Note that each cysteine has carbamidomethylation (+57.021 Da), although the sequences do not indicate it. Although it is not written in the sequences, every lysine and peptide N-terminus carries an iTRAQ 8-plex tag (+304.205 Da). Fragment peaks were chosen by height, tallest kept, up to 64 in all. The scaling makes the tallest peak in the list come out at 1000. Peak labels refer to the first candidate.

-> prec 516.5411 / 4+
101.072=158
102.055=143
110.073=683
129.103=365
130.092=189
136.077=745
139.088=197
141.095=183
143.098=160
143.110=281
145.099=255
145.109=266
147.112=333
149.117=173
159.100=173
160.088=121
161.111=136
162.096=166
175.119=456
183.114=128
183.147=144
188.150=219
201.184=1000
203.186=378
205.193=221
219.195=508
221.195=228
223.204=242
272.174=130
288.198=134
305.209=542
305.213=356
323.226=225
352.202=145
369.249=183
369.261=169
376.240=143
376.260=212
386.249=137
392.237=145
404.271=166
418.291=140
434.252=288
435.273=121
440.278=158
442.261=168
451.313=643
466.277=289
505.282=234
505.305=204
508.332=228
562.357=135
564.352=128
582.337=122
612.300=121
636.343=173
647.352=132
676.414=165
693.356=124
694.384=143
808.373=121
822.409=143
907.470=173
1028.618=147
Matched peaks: {"175.119": "y1 +R", "288.198": "y2 +L", "435.273": "y3 +F", "693.356": "y5 +EE", "808.373": "y6 +D", "907.470": "y7 +V", "369.261": "b1 2+ +K", "1028.618": "b3 +YQ", "101.072": "imm. Q", "102.055": "imm. E", "136.077": "imm. Y", "305.213": "tag ion"}
ID: KYQQVDEEFLR (very likely, 90%)
PTMs: only the fixed ones; Chemical formula: C79[13C]14H147N23[15N]2O27; Calculated monoisotopic mass: 2062.1309 Da; Precursor error: +2.1 ppm; Matched intensity: 19%; Protein: Platelet-derived growth factor receptor beta (PDGFRB, A0ABI7YSN9); Protein's organism: Felis catus; Residues whose order the peaks leave open: Y2-Q3

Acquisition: The sample was obtained from Felis catus. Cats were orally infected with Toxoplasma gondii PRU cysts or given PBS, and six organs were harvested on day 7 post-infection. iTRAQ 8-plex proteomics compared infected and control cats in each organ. Conditions of this sample: time: 7 days post-infection. Protease used: trypsin. MS/MS acquired on TripleTOF 5600.